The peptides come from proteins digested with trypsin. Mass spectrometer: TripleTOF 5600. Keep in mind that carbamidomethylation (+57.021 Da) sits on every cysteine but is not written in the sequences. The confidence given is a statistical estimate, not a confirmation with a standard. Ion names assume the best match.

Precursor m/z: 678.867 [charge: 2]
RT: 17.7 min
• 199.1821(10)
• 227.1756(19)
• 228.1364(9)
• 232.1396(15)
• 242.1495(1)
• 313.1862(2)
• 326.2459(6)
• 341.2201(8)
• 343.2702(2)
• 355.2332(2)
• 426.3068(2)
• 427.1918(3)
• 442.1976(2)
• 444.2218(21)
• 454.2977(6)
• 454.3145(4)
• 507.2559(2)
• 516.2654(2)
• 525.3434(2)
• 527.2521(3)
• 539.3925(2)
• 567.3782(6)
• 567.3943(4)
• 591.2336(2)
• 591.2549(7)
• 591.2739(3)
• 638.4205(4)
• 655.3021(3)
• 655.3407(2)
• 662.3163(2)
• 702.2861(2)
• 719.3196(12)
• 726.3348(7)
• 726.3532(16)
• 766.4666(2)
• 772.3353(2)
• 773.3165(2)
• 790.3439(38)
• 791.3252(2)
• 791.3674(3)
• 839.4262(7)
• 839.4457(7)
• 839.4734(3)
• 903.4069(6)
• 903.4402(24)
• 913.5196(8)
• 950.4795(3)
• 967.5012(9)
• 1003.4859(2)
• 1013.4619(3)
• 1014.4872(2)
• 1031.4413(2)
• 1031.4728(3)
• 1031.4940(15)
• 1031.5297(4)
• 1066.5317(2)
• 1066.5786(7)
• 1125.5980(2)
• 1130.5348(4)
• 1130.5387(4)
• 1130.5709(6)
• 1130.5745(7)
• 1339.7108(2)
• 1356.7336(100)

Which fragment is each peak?
232.1396: y2; 444.2218: y4; 591.2549: y5; 719.3196: y6; 790.3439: y7; 903.4402: y8; 1031.4940: y9; 516.2654: y9^2; 1130.5709: y10; 227.1756: b2; 326.2459: b3; 454.2977: b4; 567.3943: b5; 638.4205: b6; 766.4666: b7; 913.5196: b8; 1125.5980: b10; 427.1918: y4-17; 527.2521: y5-64; 702.2861: y6-17; 726.3532: y7-64; 772.3353: y7-18; 773.3165: y7-17; 839.4457: y8-64; 967.5012: y9-64; 1013.4619: y9-18; 1014.4872: y9-17; 507.2559: y9-18^2; 1066.5786: y10-64; 199.1821: a2; 426.3068: a4; 539.3925: a5; 1356.7336: precursor; 228.1364: int(VQ); 242.1495: int(QI); 313.1862: int(QIA); 341.2201: int(LVQ)

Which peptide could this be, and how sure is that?
ILVQIAQM[Oxidation]PDGR, 99%

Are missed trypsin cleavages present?
Missed cleavages: none.

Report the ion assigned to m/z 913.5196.
You are looking at b8 at m/z 913.5196, which corresponds to the first 8 residues (ILVQIAQM), charge 1+.

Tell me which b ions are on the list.
b2, b3, b4, b5, b6, b7, b8 and b10.